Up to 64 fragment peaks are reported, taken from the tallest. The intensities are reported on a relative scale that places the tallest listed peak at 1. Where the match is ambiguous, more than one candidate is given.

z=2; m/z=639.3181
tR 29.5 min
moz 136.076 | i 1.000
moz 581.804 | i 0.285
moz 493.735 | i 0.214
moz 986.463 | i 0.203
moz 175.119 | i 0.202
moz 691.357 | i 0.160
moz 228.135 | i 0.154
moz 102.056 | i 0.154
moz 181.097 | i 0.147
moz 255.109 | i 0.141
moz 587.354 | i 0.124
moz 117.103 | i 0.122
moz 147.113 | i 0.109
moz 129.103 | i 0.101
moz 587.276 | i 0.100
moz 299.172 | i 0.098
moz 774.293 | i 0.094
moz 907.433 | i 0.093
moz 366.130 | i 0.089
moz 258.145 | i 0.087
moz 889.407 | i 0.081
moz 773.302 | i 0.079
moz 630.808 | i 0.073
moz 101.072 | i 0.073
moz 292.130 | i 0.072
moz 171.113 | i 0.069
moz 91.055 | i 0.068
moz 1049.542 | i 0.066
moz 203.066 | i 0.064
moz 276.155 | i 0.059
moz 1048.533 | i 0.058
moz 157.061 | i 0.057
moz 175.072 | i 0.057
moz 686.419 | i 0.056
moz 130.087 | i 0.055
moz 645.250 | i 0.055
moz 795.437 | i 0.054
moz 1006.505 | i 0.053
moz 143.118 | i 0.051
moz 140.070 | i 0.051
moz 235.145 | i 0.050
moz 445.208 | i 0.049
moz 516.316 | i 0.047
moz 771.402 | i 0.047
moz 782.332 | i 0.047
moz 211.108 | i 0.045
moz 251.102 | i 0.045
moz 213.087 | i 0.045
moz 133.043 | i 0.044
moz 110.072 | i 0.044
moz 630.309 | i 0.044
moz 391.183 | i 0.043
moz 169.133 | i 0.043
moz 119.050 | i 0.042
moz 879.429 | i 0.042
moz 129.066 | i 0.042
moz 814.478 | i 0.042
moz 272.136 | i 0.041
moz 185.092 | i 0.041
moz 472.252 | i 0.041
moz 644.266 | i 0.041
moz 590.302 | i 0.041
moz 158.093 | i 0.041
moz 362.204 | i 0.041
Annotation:
ion	m/z
immonium C(cam)	133.043
y1-NH3	158.093
y1	175.119
b2-NH3	255.109
b2	272.136
b4	472.252
y10 2+	581.804
b5	587.276
parent-H2O 2+	630.309
parent-NH3 2+	630.808
y6	691.357
b7	771.402
y8	907.433
y9	1006.505
First choice: DRVTDALC(cam)ATR
Posterior probability: 99%
Modifications: carbamidomethylation on C8
Calculated mass: 1276.6194 Da
Matched intensity: 23%
Neutral mass: 1276.622 Da
Order not fixed by the main ion series: A6-L7, C8-T10
Probable second peptide in the scan: REQDDEPTEQVAIVER (3+), giving y4 516.316, y5 587.354, b5 644.266, y6 686.419, b6 773.302, y7 814.478

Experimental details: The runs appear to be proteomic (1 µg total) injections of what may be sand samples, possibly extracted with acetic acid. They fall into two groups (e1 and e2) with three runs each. The digesting enzyme was trypsin. Fragment ions were generated by HCD.